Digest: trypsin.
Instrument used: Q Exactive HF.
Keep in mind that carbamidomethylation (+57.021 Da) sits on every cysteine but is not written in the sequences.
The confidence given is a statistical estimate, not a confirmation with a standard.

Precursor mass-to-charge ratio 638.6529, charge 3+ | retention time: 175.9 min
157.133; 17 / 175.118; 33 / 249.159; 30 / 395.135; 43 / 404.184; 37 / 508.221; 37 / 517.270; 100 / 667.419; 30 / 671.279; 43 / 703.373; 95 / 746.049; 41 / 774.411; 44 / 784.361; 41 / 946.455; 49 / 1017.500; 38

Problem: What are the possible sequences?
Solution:
  YICYALLAGDASVLNDR (prob. 0.99)

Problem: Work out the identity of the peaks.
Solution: 175.118: y1, 249.159: a2, 395.135: internal CYA, 404.184: y3, 508.221: internal ICYA, 517.270: y4, 671.279: b5, 703.373: y6, 774.411: y7, 784.361: b6, 946.455: y9, 1017.500: y10

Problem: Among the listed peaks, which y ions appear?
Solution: y1, y3, y4, y6, y7, y9 and y10.

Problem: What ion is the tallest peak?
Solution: m/z 517.270 is due to y4, that is, the last 4 residues (LNDR), charge 1+.

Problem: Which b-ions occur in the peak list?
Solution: b5 and b6.

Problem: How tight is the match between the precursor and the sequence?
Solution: Theory gives m/z 638.6524; the error is then +0.8 ppm.